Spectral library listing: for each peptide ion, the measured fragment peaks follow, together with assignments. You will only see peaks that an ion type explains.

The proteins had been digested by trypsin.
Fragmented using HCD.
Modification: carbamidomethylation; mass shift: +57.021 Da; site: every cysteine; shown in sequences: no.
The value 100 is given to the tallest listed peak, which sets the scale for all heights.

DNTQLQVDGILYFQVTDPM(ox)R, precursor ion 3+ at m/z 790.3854
175.119	21	y(1)
201.123	22	int VT
230.077	25	b(2)
276.134	23	int FQ
283.143	18	int YF-CO
311.138	11	int YF
313.115	10	b(3)-H2O
314.132	21	int TDP
355.209	90	y(3)-CH4SO
419.207	100	y(3)
534.235	21	y(4)
571.281	32	y(5)-CH4SO
572.270	31	b(5)
635.281	63	y(5)
670.351	29	y(6)-CH4SO
734.353	51	y(6)
781.389	24	b(7)-H2O
798.412	20	y(7)-CH4SO
862.421	41	y(7)
945.482	32	y(8)-CH4SO
1009.474	29	y(8)
1067.511	20	b(10)-NH3
1068.519	23	b(10)-NH3+i
1084.531	20	b(10)
1108.541	27	y(9)-CH4SO
1172.542	20	y(9)
1173.536	20	y(9)+i
Est. probability: 0.99

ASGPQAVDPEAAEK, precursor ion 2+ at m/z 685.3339
147.112	5	y(1)
155.081	6	int GP
226.118	28	int PQ
227.102	4	int PE
258.144	4	y(2)-H2O
276.154	5	y(2)
283.141	10	int GPQ
297.156	6	int PQA
298.140	4	int PEA
299.171	3	int QAV
347.193	13	y(3)
354.176	6	int GPQA
369.178	5	int PEAA
370.172	5	int SGPQ
413.166	4	int DPEA
418.230	16	y(4)
423.200	14	b(5)-H2O
424.184	6	b(5)-NH3
441.213	5	b(5)
494.234	6	b(6)-H2O
498.222	5	int PEAAE
569.277	15	y(11)-NH3(2+)
577.788	30	y(11)(2+)
644.325	100	y(6)
759.351	47	y(7)
858.420	42	y(8)
929.457	44	y(9)
1040.493	12	y(10)-NH3
1057.509	5	y(10)
Est. probability: 0.99

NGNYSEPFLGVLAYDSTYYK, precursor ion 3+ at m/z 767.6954
147.113	15	y(1)
157.133	14	int LA-CO
185.129	14	int LA
217.133	17	int PF-CO
245.128	17	int PF
286.112	20	b(3)
310.176	36	y(2)
415.236	17	int PFLG
449.174	31	b(4)
473.239	25	y(3)
514.302	15	int PFLGV
574.286	14	y(4)
647.241	22	b(6)-H2O
661.319	43	y(5)
665.250	26	b(6)
892.352	15	b(8)-NH3
909.372	28	b(8)
939.409	100	y(7)
1010.445	92	y(8)
1061.465	17	b(10)-H2O
1062.458	26	b(10)-NH3
1079.480	38	b(10)
1123.531	67	y(9)
1178.549	19	b(11)
1279.619	30	y(11)
Est. probability: 0.99

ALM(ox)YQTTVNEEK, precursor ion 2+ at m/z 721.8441
147.112	27	y(1)
157.133	26	a(2)
185.129	24	b(2)
258.144	13	y(2)-H2O
276.157	19	y(2)
332.164	24	b(3)
519.243	57	y(4)
820.403	73	y(7)
1111.519	100	y(9)
Est. probability: 0.99

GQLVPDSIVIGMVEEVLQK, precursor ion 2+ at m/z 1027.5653
147.113	3	y(1)
169.060	12	b(2)-NH3
186.087	86	b(2)
213.086	3	int PD
282.109	4	int PDS-H2O
299.171	100	b(3)
300.121	12	int PDS
370.245	6	y(3)-H2O
388.256	8	y(3)
398.241	11	b(4)
413.204	10	int PDSI
487.326	7	y(4)
512.272	19	int PDSIV
616.372	3	y(5)
625.358	6	int PDSIVI
745.407	9	y(6)
1032.539	32	y(9)
1145.622	17	y(10)
1244.678	15	y(11)
1444.804	7	y(13)
1656.892	52	y(15)
1657.888	59	y(15)+i
Est. probability: 0.99